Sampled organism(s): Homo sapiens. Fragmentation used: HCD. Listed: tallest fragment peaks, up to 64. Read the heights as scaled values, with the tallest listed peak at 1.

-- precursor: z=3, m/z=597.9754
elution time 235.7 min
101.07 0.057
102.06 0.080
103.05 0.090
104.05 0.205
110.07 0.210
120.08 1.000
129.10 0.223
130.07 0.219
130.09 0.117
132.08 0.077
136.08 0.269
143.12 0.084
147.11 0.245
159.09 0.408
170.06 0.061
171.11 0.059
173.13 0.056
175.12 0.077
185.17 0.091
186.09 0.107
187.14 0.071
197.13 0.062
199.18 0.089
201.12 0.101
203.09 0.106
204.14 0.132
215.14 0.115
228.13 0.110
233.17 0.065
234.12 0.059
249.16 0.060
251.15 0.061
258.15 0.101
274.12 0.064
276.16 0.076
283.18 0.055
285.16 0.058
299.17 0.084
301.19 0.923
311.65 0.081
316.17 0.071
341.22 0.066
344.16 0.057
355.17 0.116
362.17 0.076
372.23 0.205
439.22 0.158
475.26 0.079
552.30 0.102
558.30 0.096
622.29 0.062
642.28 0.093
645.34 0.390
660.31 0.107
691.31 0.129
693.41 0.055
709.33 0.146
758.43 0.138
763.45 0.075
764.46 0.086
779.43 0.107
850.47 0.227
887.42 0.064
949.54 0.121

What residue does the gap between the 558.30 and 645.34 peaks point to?
The residue mass of serine (S) is 87.03, which matches the gap of 87.04.

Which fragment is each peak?
147.11: y1
204.14: y2
301.19: y3
372.23: y4
558.30: y5
645.34: y6
758.43: y7
660.31: b6
887.42: b8
129.10: y1-H2O
130.09: y1-NH3
283.18: y3-H2O
642.28: b6-H2O
173.13: int SI-CO
201.12: int SI
228.13: int IN
258.15: int GSI
274.12: int SW
341.22: int IIN
120.08: immonium F
159.09: immonium W

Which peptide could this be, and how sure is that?
WTDGSIINFISWAPGK
Posterior probability: 99%

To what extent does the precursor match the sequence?
Theory gives m/z 597.9737; the error is then +2.9 ppm.

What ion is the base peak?
It is immonium F at m/z 120.08: the immonium ion of phenylalanine.

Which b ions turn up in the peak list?
b6 and b8.

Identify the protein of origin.
C-type mannose receptor 2 (MRC2, Q9UBG0), residues 902 to 917.